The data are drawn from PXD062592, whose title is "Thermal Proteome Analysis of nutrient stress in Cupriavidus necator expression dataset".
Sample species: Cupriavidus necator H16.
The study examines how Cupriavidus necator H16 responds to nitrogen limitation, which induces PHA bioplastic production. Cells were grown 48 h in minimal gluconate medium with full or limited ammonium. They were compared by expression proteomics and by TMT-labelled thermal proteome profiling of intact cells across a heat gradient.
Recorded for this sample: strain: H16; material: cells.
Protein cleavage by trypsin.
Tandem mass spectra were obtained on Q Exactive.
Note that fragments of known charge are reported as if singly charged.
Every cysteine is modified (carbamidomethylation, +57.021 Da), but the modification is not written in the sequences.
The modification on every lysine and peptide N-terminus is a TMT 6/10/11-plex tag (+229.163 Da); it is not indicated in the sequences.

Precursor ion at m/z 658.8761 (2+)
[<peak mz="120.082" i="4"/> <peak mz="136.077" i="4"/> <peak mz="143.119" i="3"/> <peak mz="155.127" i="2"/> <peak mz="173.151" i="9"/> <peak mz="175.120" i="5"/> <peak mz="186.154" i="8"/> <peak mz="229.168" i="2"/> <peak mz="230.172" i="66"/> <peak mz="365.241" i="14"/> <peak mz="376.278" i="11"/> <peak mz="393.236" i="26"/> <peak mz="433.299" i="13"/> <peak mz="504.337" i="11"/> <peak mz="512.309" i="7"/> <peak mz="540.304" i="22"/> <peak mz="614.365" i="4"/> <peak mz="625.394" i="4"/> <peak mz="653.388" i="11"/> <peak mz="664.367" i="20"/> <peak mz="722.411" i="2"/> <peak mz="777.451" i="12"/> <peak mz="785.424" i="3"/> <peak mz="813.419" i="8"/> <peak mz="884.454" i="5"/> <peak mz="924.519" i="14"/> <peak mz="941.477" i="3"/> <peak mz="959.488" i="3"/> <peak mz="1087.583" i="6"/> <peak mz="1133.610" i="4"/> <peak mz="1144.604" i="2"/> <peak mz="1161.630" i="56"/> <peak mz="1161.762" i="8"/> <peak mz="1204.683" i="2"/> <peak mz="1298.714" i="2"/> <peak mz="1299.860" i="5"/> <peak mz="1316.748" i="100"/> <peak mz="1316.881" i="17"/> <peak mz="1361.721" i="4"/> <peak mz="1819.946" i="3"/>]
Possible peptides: {"YFICAGK": 0.99}
Modifications: only the fixed ones | Molecular formula: C56[13C]8H99N11[15N]2O14S | Monoisotopic mass: 1315.7364 Da | Mass error: +0.9 ppm | Cleavages seen: 6 of 6 | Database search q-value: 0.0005 | Organism: Cupriavidus necator | Order not shown by the fragments: none
Labelled peaks: immonium F at 120.082, immonium Y at 136.077, tag ion at 230.172, a1 at 365.241, y1 at 376.278, b1 at 393.236, y2 at 433.299, y3 at 504.337, a2 at 512.309, b2 at 540.304, a3 at 625.394, b3 at 653.388, y4 at 664.367, y5 at 777.451, a4 at 785.424, b4 at 813.419, b5 at 884.454, y6 at 924.519, b6 at 941.477, precursor at 1316.748